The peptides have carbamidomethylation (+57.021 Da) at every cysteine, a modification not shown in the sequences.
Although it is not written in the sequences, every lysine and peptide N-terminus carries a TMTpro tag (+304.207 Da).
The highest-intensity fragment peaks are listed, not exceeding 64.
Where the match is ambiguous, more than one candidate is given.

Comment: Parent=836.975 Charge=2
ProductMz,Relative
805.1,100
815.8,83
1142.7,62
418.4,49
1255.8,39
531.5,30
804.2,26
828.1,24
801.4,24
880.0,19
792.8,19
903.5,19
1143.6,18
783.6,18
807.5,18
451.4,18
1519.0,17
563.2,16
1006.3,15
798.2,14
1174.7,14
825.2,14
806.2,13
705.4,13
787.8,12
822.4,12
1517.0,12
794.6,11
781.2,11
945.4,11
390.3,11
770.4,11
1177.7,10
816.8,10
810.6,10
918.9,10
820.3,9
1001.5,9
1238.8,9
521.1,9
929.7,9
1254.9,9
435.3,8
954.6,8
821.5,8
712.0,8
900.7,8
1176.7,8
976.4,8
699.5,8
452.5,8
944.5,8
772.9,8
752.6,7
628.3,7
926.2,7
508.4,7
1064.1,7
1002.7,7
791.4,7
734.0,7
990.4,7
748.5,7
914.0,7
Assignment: LLPAAGPAGGEPYR
Reliability: 0.90
Mods: only the fixed ones
Molecular formula: C70[13C]7H122N18[15N]2O21
Matched intensity: 28%
Cleavages seen: 5 of 13
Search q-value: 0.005
From protein: Nibrin (NBN, O60934)
Location: 4-17
Protein's organism: Homo sapiens
Peaks accounted for: 435.3 y3 | 903.5 y9 | 1142.7 y12 | 1255.8 y13 | 628.3 y13++ | 418.4 b1 | 531.5 b2 | 699.5 b4 | 1238.8 b11 | 752.6 b5-H2O | 390.3 a1 | 828.1 precursor-H2O++ | 1143.6 y12 isotope

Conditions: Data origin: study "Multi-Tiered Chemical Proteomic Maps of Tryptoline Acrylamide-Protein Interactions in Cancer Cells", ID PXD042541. In terms of species, the sample is from Homo sapiens. Experimental condition: strain: Ramos; material: cells. Cleaved with trypsin. Fragmentation technique: CID. MS2 resolution: low (0.5 m/z tolerance).